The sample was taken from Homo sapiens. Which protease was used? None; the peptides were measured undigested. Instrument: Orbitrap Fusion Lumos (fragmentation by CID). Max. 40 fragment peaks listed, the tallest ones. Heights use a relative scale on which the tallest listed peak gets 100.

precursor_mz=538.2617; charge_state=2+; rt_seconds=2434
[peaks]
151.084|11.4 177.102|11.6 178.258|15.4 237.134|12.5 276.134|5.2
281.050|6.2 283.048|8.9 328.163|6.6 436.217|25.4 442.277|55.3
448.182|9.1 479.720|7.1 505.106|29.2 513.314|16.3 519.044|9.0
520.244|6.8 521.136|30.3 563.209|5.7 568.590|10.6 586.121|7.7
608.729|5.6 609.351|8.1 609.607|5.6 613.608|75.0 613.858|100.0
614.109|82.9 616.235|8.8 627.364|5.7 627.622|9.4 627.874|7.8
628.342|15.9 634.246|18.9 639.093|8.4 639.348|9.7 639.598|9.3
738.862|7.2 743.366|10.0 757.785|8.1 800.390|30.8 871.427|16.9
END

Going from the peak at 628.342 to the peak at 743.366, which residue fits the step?
The step is 115.024; aspartate (D) has residue mass 115.027 and matches it.

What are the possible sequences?
GFAGDDAPRAV
Confidence: 99%
Next best: none close

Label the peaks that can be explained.
y4+	442.277
y8+	800.390
y9++	436.217
b7+	634.246
y9+	871.427
y5+	513.314
y6+	628.342
a2+	177.102
y7+	743.366
b5+	448.182
b7-H2O+	616.235
b10++	479.720
b6+	563.209
b3+	276.134

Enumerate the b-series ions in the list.
b3, b5, b6, b7 and b10.

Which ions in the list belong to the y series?
y4, y5, y6, y7, y8 and y9.

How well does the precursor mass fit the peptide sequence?
The m/z should be 538.2620 in theory, so the error is -0.5 ppm.

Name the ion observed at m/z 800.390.
m/z 800.390, ion y8+, the last 8 residues (GDDAPRAV), charge 1+.